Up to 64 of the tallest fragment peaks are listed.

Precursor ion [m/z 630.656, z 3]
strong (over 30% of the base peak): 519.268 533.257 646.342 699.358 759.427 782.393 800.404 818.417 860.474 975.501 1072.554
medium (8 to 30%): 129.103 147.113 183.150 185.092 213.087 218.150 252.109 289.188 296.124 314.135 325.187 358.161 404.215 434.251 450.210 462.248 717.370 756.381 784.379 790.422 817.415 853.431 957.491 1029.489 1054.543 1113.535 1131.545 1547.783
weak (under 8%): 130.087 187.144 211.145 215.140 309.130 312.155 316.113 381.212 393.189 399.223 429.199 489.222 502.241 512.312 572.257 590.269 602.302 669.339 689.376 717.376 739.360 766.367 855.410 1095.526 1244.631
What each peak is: 1072.55 is y10, 646.34 is y6, 800.40 is b8-H2O, 975.50 is y9, 699.36 is b7-H2O, 860.47 is y8, 533.26 is y5, 519.27 is b5, 759.43 is y7, 818.42 is b8, 1113.54 is b11-H2O, 213.09 is internal PD, 314.14 is internal TPD, 1054.54 is y10-H2O, 404.22 is y4, 289.19 is y3, 1131.55 is b11, 183.15 is a2, 462.25 is b4, 296.12 is internal TPD-H2O, 717.37 is b7, 434.25 is a4, 790.42 is a8, 957.49 is y9-H2O, 147.11 is y1, 218.15 is y2, 325.19 is b3, 185.09 is internal PD-CO, 358.16 is internal LED, 129.10 is y1-H2O, 252.11 is internal NH, 1547.78 is y15-H2O, 393.19 is internal HGPT, 187.14 is internal TL-CO, 429.20 is internal LEDA, 689.38 is a7, 502.24 is b5-NH3, 316.11 is internal EDA, 215.14 is internal TL, 130.09 is y1-NH3, 1244.63 is b12, 309.13 is internal NHG, 211.15 is b2
Ranked matches:
1) PINHGPTTPDTLLEDAAK: 0.99
Mods: none; Chemical formula: C82H132N22O29; Theoretical neutral mass: 1888.9531 Da; Intensity explained: 83%; Cleavages seen: 15 of 17; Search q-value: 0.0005; Organism: Trichoplusia ni; Precursor neutral mass: 1888.946 Da; Order not shown by the fragments: P1-I2, P6-T7

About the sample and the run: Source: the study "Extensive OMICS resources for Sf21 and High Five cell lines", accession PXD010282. The study's record names Spodoptera frugiperda and Trichoplusia ni. Sample conditions: strain: High Five; material: cells; extract: tryptic peptides, high pH reversed-phase prefractionated; method: MaxQuant Andromeda peak list, HCD FTMS. The protein sample was treated with trypsin for digestion. Processing: isotope clusters collapsed and converted to charge 1; other peaks left as measured.